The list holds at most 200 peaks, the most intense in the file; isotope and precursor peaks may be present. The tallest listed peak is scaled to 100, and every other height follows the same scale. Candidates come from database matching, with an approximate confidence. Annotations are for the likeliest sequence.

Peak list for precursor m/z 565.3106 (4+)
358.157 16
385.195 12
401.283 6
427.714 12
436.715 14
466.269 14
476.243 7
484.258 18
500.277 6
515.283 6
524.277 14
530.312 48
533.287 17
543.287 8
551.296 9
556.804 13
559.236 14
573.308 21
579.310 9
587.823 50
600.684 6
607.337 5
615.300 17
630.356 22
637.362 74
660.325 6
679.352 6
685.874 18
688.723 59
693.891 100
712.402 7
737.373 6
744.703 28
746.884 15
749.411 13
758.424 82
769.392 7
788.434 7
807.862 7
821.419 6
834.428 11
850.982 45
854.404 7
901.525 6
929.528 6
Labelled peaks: y11^2+ (693.891), y12^2+ (758.424), y10^2+ (637.362), y17^3+ (688.723), y9^2+ (587.823), y8^2+ (530.312), y14^2+ (850.982), b9-18^2+ (484.258), b6 (615.300), b3 (358.157), b8^2+ (436.715), y12-18^2+ (749.411), b8-18^2+ (427.714), y9-17^2+ (579.310), b8-18 (854.404), y15^3+ (600.684)
Assignment: GHYTVGKEIVDLC(cam)LDRVRK, 99%
Calculated mass: 2257.2001 Da
Order not fixed by the main ion series: G1-H2, L12-K19

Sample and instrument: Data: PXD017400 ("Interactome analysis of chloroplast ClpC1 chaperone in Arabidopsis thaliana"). The sample analysed here came from Arabidopsis thaliana. In vivo substrate trapping of the chloroplast chaperone CLPC1 in Arabidopsis thaliana. Rosette leaf extracts from plants expressing STREPII-tagged CLPC1 wild type or a Walker B trap mutant were affinity purified and analysed by gel-slice LC-MS/MS to find enriched interactors. Recorded for this sample: material: rosette leaf, StrepTactin affinity eluate. The peptides result from digestion with trypsin. Acquisition was done on Q Exactive.